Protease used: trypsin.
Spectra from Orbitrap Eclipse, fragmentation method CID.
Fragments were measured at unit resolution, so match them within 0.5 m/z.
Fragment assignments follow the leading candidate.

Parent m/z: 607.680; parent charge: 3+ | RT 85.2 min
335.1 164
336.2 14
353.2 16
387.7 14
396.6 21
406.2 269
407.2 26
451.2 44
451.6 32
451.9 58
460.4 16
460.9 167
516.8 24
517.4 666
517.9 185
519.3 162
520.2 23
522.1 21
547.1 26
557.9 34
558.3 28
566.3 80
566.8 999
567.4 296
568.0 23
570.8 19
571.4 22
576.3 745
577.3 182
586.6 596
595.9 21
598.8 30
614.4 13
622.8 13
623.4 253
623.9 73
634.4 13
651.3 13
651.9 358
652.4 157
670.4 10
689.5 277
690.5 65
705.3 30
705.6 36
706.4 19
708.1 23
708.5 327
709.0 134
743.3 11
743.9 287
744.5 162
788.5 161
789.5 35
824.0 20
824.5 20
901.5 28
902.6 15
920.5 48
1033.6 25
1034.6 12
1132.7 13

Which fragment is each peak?
y2	335.1
y3	406.2
y4	519.3
y5	576.3
y6	689.5
y7	788.5
y8	901.5
y8 2+	451.2
b6	920.5
b6 2+	460.9
b7	1033.6
b7 2+	517.4
b8 2+	566.8
b10 2+	651.9
b11 2+	708.5
b12 2+	743.9
b8-H2O 2+	557.9
y11 2+ or b9 2+	623.4
y3 13C	407.2
y4 13C	520.2
y5 13C	577.3
y6 13C	690.5
y7 13C	789.5
y8 13C	902.6
b7 13C	1034.6

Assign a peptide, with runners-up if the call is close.
(tmtpro)-SLAESQLVLGLAC(cam)R (99%)

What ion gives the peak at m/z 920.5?
The identity of the m/z 920.5 peak is b6: the first 6 residues (SLAESQ), charge 1+.

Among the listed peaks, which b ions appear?
b6, b7, b8, b10, b11 and b12.